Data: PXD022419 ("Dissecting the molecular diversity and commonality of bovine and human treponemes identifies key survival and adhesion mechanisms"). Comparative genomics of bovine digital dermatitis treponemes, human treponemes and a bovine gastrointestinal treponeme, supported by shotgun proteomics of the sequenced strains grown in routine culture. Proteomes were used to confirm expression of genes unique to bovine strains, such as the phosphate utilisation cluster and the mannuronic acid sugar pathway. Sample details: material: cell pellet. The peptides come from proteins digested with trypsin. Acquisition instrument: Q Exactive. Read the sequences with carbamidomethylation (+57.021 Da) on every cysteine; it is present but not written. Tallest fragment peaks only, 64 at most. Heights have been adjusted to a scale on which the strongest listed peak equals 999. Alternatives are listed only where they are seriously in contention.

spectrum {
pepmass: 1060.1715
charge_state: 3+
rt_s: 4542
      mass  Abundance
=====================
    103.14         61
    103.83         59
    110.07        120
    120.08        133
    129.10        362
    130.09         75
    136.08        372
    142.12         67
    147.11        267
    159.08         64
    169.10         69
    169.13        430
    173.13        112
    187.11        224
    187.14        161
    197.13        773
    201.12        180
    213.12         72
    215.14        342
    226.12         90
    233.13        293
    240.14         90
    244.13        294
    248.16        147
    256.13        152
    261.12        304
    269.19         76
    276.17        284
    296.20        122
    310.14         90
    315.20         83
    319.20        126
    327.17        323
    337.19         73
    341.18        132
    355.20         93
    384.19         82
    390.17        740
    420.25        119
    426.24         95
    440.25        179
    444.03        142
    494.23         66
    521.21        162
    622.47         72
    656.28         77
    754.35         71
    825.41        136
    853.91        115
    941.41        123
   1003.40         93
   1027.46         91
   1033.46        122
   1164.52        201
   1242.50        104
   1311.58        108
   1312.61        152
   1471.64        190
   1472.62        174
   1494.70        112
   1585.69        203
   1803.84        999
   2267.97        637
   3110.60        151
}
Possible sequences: {"ITVSGVSAPVPYEMYLCFHSDGNAYTATK": 0.90}
Modifications: only the fixed ones
Monoisotopic mass: 3177.4787 Da
Precursor error: +4.4 ppm
Matched intensity: 50%
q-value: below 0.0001
Source protein: Lipoprotein (HMPREF9195_00857, A0AA87NMN1)
Measured neutral mass: 3177.493 Da
Matched peaks:
immonium H: 110.07
immonium F: 120.08
y_1-H2O: 129.10
y_1-NH3: 130.09
immonium Y: 136.08
y_1: 147.11
a_2: 187.14
b_2-H2O: 197.13
b_2: 215.14
internal VSG-H2O: 226.12
internal VSG: 244.13
y_2: 248.16
internal SAP: 256.13
b_3-H2O: 296.20
y_3: 319.20
internal VSAP: 355.20
internal PYE: 390.17
y_4: 420.25
b_5-H2O: 440.25
internal PYEM: 521.21
y_8: 825.41
y_10: 1027.46
y_11: 1164.52
y_13: 1471.64
y_19: 2267.97